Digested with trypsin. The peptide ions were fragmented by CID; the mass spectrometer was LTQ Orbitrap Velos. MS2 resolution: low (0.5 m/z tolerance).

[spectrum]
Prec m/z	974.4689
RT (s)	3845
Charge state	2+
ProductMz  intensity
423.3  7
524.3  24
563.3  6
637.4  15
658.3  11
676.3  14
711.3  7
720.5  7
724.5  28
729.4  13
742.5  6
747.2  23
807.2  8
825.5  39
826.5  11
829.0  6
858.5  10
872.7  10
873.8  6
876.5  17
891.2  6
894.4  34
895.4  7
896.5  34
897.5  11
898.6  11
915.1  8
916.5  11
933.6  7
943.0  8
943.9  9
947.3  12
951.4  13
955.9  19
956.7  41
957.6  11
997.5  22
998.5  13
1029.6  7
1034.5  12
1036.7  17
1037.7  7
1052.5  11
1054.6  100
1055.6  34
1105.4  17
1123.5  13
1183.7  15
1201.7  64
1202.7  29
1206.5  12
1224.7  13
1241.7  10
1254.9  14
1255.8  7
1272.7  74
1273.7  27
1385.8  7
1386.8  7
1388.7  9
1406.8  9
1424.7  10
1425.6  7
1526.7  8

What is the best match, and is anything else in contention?
DASSSDIAFGTATSLTFTR
How sure: 99%

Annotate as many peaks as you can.
423.3 (y3), 524.3 (y4), 563.3 (b6), 637.4 (y5), 658.3 (b7-H2O), 676.3 (b7), 724.5 (y6), 729.4 (b8-H2O), 747.2 (b8), 825.5 (y7), 826.5 (y7+i), 829.0 (y16-H2O²⁺), 876.5 (b9-H2O), 894.4 (b9), 895.4 (b9+i), 896.5 (y8), 897.5 (y8+i), 951.4 (b10), 997.5 (y9), 998.5 (y9+i), 1034.5 (b11-H2O), 1052.5 (b11), 1054.6 (y10), 1055.6 (y10+i), 1105.4 (b12-H2O), 1123.5 (b12), 1183.7 (y11-H2O), 1201.7 (y11), 1202.7 (y11+i), 1206.5 (b13-H2O), 1224.7 (b13), 1272.7 (y12), 1273.7 (y12+i), 1385.8 (y13), 1386.8 (y13+i), 1424.7 (b15), 1425.6 (b15+i)

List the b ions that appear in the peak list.
b6, b7, b8, b9, b10, b11, b12, b13 and b15.

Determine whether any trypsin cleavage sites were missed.
No site was missed.

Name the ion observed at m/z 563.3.
m/z 563.3 = b6; the first 6 residues (DASSSD), charge 1+.

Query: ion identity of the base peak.
The ion observed at m/z 1054.6 is y10. It represents the last 10 residues (GTATSLTFTR), charge 1+.